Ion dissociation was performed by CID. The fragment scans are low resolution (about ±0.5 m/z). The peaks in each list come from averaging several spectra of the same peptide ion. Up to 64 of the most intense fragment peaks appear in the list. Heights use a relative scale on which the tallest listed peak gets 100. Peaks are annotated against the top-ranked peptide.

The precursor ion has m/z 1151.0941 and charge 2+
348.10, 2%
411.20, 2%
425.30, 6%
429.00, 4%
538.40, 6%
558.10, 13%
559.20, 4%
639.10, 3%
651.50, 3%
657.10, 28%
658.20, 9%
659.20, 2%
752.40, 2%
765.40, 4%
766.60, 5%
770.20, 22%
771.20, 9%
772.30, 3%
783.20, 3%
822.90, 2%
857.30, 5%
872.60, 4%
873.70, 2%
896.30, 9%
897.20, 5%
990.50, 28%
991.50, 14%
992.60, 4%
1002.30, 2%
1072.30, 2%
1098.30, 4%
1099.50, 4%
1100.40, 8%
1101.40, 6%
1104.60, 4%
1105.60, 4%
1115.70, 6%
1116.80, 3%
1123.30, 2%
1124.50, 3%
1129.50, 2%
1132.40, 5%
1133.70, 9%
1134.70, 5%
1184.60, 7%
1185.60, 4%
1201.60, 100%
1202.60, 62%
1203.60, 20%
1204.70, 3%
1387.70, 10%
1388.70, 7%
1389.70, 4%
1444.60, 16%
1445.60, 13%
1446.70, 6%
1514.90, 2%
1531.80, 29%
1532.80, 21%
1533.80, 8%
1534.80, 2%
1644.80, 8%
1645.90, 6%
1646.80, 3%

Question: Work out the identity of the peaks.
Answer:
411.20 → b4-H2O
425.30 → y3
429.00 → b4
538.40 → y4
558.10 → b5
559.20 → b5 iso1
639.10 → b6-H2O
657.10 → b6
658.20 → b6 iso1
752.40 → b7-H2O
765.40 → y6
770.20 → b7
771.20 → b7 iso1
822.90 → y14++
857.30 → b8
896.30 → b9-H2O
897.20 → b9-H2O iso1
990.50 → y8
991.50 → y8 iso1
1100.40 → b10
1101.40 → b10 iso1
1104.60 → y9
1184.60 → y10-NH3
1185.60 → y10-NH3 iso1
1201.60 → y10
1202.60 → y10 iso1
1387.70 → y11
1388.70 → y11 iso1
1444.60 → y12
1445.60 → y12 iso1
1531.80 → y13
1532.80 → y13 iso1
1644.80 → y14
1645.90 → y14 iso1

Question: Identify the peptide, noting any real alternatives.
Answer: Q[Gln->pyro-Glu]VSMEVISGWPNPQNLLHIR
ID confidence: 0.99
Alternative assignments: none in contention

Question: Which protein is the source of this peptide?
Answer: Glycosylated lysosomal membrane protein (Glmp, Q68FV6), residues 40 to 59.

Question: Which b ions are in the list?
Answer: b4, b5, b6, b7, b8 and b10.

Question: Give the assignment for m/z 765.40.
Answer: That peak, m/z 765.40, is y6: the last 6 residues (NLLHIR), charge 1+.